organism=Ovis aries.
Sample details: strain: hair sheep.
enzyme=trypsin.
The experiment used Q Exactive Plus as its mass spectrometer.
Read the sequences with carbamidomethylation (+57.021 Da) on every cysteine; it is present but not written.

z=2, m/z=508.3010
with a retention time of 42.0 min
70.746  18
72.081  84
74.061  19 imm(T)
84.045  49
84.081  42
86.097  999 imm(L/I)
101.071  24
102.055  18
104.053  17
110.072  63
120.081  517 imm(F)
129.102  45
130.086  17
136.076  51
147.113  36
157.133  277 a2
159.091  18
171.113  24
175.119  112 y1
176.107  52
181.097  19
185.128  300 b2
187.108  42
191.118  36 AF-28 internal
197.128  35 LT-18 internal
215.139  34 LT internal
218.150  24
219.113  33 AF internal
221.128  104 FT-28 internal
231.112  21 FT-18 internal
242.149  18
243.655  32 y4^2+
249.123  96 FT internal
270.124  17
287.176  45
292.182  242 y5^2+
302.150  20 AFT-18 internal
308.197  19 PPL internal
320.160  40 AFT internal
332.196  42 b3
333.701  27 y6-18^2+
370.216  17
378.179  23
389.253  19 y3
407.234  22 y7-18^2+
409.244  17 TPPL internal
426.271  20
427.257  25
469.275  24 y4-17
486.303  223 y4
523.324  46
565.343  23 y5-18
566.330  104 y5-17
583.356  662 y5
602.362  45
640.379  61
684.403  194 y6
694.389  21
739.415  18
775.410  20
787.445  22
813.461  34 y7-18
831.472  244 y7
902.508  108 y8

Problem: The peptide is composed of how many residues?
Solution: It contains 9 residues.

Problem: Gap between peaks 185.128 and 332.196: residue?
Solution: Measured gap 147.068 versus residue mass 147.068: a match to phenylalanine (F).

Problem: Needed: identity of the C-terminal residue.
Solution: R (arginine).

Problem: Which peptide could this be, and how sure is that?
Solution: IAFTPPLTR
Confidence in the match: very strong, 99%

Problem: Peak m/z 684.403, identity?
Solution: The signal at m/z 684.403 corresponds to y6, namely the last 6 residues (TPPLTR), charge 1+.

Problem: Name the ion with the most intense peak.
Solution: For m/z 86.097, the assignment is imm(L/I): the immonium ion of leucine or isoleucine.

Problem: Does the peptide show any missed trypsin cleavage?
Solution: There are none.

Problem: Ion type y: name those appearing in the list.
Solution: y1, y3, y4, y5, y6, y7 and y8.